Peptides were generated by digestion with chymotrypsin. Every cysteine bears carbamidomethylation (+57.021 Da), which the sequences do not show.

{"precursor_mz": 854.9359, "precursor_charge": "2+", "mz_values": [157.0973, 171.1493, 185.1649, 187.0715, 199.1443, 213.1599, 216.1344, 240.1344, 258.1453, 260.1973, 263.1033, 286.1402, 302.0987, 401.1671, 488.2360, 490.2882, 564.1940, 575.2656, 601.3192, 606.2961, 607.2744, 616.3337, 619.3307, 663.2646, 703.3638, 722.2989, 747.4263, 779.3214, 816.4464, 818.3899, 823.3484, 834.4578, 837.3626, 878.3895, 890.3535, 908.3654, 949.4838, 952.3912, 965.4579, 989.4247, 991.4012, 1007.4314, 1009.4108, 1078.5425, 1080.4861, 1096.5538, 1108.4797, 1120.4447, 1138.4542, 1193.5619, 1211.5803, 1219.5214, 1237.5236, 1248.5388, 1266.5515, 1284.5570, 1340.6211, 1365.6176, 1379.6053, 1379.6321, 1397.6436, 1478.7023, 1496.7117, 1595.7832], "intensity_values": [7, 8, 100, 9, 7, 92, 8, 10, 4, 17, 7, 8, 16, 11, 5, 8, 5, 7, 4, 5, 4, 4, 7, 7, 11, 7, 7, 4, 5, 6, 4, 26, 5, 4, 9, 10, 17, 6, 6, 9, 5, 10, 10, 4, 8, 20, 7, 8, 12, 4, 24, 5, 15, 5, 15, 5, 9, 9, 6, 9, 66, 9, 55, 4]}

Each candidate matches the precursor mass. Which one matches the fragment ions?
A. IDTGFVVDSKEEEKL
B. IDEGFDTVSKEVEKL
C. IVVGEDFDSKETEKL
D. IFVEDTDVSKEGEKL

Answer: C

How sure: 0.99
Fragment assignments: 157.0973 -> internal VG, 171.1493 -> internal VV-CO, 185.1649 -> a2, 187.0715 -> internal GE, 199.1443 -> internal VV, 213.1599 -> b2, 216.1344 -> internal SK, 240.1344 -> internal KE-H2O, 258.1453 -> internal KE, 260.1973 -> y2, 263.1033 -> internal DF, 286.1402 -> internal VGE, 302.0987 -> internal GED, 401.1671 -> internal VGED, 488.2360 -> internal KETE, 490.2882 -> y4, 601.3192 -> y5-H2O, 606.2961 -> y10²⁺, 619.3307 -> y5, 747.4263 -> y6, 816.4464 -> y7-H2O, 834.4578 -> y7, 949.4838 -> y8, 1078.5425 -> y9-H2O, 1096.5538 -> y9, 1193.5619 -> y10-H2O, 1211.5803 -> y10, 1340.6211 -> y11, 1379.6321 -> y12-H2O, 1397.6436 -> y12, 1478.7023 -> y13-H2O, 1496.7117 -> y13, 1595.7832 -> y14